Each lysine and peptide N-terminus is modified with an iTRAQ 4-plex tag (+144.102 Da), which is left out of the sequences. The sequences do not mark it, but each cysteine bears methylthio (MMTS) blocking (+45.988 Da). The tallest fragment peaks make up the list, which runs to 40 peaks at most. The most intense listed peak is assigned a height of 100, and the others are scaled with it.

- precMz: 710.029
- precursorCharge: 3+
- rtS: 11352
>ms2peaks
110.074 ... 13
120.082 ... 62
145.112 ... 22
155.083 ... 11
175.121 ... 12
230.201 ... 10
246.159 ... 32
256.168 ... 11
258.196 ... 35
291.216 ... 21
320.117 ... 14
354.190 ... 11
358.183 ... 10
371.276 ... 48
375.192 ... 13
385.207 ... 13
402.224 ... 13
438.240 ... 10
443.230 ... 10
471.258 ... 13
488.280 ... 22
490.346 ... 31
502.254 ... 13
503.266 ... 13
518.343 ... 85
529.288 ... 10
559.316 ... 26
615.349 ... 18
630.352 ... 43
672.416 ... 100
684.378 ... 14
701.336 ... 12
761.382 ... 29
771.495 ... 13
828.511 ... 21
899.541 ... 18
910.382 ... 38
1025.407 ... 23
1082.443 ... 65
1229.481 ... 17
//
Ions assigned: 175.121 [y_1 +R], 246.159 [y_2 +A], 375.192 [y_3 +E], 488.280 [y_4 +L], 559.316 [y_5 +A], 630.352 [y_6 +A], 761.382 [y_7 +M], 910.382 [y_8 +C], 1025.407 [y_9 +D], 1082.443 [y_10 +G], 1229.481 [y_11 +F], 258.196 [b_1 +I], 371.276 [b_2 +I], 518.343 [b_3 +F], 672.416 [b_5 +PG], 771.495 [b_6 +V], 828.511 [b_7 +G], 899.541 [b_8 +A], 471.258 [y_4-NH3], 230.201 [a_1], 490.346 [a_3], 385.207 [AALE internal], 120.082 [immonium F]
Proposed peptide: IIFPGVGAFGDCMAALEAR
Certainty: 90%
Mods: only the fixed ones | Molecular formula: C92[13C]3H150N23[15N]O25S3 | Explained intensity: 77% | Bonds covered: 17 of 18 | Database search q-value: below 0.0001 | Protein match: Imidazole glycerol phosphate synthase subunit HisH (hisH, A0A2W1KP08) | Position in protein: 47-65 | Taxon: Acidithiobacillus ferrooxidans | Observed mass: 2127.065 Da | Order taken from the database: P4-G5

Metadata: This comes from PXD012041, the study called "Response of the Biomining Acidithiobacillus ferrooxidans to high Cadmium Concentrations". The biological source of the sample is Acidithiobacillus ferrooxidans ATCC 53993. Sample details: strain: ATCC 53993; material: cells; itraq mix: control (114), adapted to 100 mM CdSO4 (115), 60 min shock in 75 mM CdSO4 (116). Cleaved with trypsin. The mass spectrometer used for acquisition was TripleTOF 5600.